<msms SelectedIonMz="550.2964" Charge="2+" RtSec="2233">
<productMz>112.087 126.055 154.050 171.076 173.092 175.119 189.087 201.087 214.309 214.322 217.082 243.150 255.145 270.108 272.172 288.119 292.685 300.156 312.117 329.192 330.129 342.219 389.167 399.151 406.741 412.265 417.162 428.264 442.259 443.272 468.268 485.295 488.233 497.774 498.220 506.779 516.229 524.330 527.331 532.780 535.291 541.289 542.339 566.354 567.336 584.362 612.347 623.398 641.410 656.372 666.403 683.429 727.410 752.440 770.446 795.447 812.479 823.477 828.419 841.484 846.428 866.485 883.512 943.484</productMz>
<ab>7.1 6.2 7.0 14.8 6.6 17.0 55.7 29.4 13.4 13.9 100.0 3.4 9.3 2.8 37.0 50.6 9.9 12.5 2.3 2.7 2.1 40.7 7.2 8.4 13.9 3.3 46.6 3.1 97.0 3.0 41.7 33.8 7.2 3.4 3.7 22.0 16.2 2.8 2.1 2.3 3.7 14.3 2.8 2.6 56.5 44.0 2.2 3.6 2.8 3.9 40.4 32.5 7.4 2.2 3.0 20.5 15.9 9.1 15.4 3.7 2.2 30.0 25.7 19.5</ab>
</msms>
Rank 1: SEAQ(deam)VVGRPR
Conf.: 99%
Error: +0.1 ppm | Explained intensity: 87% | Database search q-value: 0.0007 | Precursor neutral mass: 1098.578 Da | Residues the ladder does not order: G7-R8
Ions assigned: 217.082 (b2); 442.259 (y8²⁺); 567.336 (y5-NH3); 189.087 (a2); 288.119 (b3); 417.162 (b4); 584.362 (y5); 468.268 (y4-NH3); 342.219 (y6²⁺); 666.403 (y6-NH3); 272.172 (y2); 485.295 (y4); 683.429 (y6); 866.485 (y8-NH3); 201.087 (int EA); 883.512 (y8); 506.779 (y9²⁺); 795.447 (y7-NH3); 175.119 (y1); 516.229 (b5); 812.479 (y7); 828.419 (b8); 541.289 (parent-H2O²⁺); 406.741 (y7²⁺); 300.156 (int AQ(deam)V); 292.685 (y5²⁺); 255.145 (y2-NH3); 399.151 (b4-H2O); 488.233 (a5); 389.167 (a4); 112.087 (imm(R-NH3)); 173.092 (int EA-CO); 498.220 (b5-H2O); 497.774 (y9-H2O²⁺); 412.265 (int VVGR); 270.108 (b3-H2O); 312.117 (int EAQ(deam)-H2O); 330.129 (int EAQ(deam))

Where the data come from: Recorded for this sample: organism: microbial mat metagenome (Epsilon- and Gammaproteobacteria); material: filamentous microbial biofilm; setting: shallow-water marine gas vent, about 3 m depth; extract: total protein, Laemmli buffer and urea, in-gel trypsin digest; method: label-free nanoLC-MS/MS, C18, Q Exactive HF, data-dependent acquisition. Digestion of the proteins employed trypsin.